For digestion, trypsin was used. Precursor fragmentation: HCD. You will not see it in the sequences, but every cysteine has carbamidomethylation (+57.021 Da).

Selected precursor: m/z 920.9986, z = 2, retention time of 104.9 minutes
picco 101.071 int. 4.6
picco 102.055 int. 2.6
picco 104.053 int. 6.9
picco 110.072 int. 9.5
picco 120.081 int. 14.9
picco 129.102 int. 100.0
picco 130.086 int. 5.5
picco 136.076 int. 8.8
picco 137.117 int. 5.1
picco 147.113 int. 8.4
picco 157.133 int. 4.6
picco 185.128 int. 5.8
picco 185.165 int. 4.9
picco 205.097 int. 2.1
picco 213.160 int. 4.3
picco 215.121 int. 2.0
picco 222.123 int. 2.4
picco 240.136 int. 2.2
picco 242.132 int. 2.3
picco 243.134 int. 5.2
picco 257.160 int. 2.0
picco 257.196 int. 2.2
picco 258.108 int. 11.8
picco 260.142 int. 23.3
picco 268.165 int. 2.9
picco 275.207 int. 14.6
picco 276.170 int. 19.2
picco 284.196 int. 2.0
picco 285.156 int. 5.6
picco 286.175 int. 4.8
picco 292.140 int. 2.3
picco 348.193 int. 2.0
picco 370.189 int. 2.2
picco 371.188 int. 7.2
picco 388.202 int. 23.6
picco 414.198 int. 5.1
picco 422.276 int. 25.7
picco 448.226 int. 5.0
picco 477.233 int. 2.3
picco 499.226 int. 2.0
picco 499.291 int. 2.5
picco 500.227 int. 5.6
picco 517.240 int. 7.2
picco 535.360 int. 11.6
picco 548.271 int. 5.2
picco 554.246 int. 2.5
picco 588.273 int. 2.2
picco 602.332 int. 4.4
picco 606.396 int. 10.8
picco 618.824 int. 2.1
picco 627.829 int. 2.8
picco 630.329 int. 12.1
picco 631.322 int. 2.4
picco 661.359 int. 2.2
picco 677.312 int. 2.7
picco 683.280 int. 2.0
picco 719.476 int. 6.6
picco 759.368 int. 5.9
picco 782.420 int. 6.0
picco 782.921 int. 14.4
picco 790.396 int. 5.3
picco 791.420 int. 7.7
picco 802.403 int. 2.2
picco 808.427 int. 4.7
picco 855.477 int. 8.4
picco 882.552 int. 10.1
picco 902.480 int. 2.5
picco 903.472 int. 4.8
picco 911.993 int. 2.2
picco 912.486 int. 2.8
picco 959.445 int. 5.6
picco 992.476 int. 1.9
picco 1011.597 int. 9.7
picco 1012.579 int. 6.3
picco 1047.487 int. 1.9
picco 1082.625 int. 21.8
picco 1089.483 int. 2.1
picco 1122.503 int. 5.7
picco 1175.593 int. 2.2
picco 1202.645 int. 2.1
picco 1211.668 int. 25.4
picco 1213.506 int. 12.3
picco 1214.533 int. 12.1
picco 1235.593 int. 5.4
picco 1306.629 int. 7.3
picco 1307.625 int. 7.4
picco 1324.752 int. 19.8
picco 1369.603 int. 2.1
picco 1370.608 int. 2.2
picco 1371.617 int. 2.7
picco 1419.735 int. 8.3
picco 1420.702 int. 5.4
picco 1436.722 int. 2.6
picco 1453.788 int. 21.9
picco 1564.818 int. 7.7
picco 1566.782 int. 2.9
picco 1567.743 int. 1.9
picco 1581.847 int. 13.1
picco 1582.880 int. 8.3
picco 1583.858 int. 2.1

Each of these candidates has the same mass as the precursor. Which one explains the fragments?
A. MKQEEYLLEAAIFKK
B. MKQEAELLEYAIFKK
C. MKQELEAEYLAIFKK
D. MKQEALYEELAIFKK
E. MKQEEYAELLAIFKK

It is C, MKQELEAEYLAIFKK.

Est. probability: 0.99
Ions assigned: imm Q 101.071 | imm E 102.055 | imm M 104.053 | imm F 120.081 | y1-H2O 129.102 | y1-NH3 130.086 | imm Y 136.076 | y1 147.113 | int(LA-CO) 157.133 | int(LA) 185.128 | b2-H2O 242.132 | int(EL) 243.134 | int(KQ) 257.160 | y2-H2O 257.196 | int(QE) 258.108 | b2 260.142 | y2 275.207 | int(FK) 276.170 | int(YLA) 348.193 | b3-H2O 370.189 | b3 388.202 | y3 422.276 | int(AEYL) 477.233 | b4-H2O 499.226 | int(KQEL) 499.291 | b4 517.240 | y4 535.360 | a5 602.332 | y5 606.396 | b5 630.329 | y6 719.476 | b6 759.368 | y13-H2O^2 782.420 | y13-NH3^2 782.921 | y13^2 791.420 | y14^2 855.477 | y7 882.552 | parent-H2O^2 911.993 | parent-NH3^2 912.486 | b8 959.445 | y8 1011.597 | y9 1082.625 | b9 1122.503 | y10 1211.668 | b10 1235.593 | b11 1306.629 | b11+i 1307.625 | y11 1324.752 | b12 1419.735 | y12 1453.788 | y13-NH3 1564.818 | b13 1566.782 | y13 1581.847